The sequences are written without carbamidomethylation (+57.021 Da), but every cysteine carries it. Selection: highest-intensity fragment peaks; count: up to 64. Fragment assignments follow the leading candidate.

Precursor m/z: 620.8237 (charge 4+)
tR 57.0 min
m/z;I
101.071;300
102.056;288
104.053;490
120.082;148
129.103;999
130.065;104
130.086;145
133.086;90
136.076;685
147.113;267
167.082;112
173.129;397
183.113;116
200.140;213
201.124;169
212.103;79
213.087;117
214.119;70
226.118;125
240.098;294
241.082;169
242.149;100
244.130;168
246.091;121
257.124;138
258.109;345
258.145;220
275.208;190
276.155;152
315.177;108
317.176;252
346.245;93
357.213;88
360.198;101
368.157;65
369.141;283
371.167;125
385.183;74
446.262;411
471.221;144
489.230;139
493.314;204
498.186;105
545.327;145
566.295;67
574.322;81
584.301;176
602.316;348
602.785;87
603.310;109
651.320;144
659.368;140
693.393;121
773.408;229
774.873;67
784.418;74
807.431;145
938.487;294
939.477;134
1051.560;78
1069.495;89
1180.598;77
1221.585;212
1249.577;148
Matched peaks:
m/z 147.113: y1 +K
m/z 275.208: y2 +K
m/z 346.245: y3 +A
m/z 493.314: y4 +F
m/z 693.393: y6 +AE
m/z 807.431: y7 +N
m/z 938.487: y8 +M
m/z 1051.560: y9 +I
m/z 1180.598: y10 +E
m/z 244.130: b2 +DK
m/z 489.230: b5 +GST
m/z 602.316: b6 +I
m/z 129.103: y1-H2O
m/z 130.086: y1-NH3
m/z 774.873: y13-NH3²⁺
m/z 226.118: b2-H2O
m/z 471.221: b5-H2O
m/z 584.301: b6-H2O
m/z 784.418: b8-H2O
m/z 574.322: a6
m/z 101.071: imm. Q
m/z 102.056: imm. E
m/z 104.053: imm. M
m/z 120.082: imm. F
Top candidate: DKGSTILSLQEQEIMNAEFAKK, confident, 99%
Molecular formula: C107H178N28O37S
Precursor mass error: +1.1 ppm
Intensity explained: 43%
From protein: C4-dicarboxylate anaerobic carrier (HMPREF9195_01153, A0AA87NS42)
Measured neutral mass: 2479.266 Da
Apparently also in the isolation window: KDIDKDWNAYVTEMNNVGIEK/4 at m/z 621.30, with y2 276.155, b3 357.213, y4 446.262, y5 545.327, y6 659.368

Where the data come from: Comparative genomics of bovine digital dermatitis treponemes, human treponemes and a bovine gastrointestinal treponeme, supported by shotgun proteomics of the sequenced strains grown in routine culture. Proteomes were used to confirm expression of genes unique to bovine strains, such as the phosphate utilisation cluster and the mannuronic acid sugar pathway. The sample: material: cell pellet. Enzyme used for proteolysis: trypsin. The data come from Q Exactive.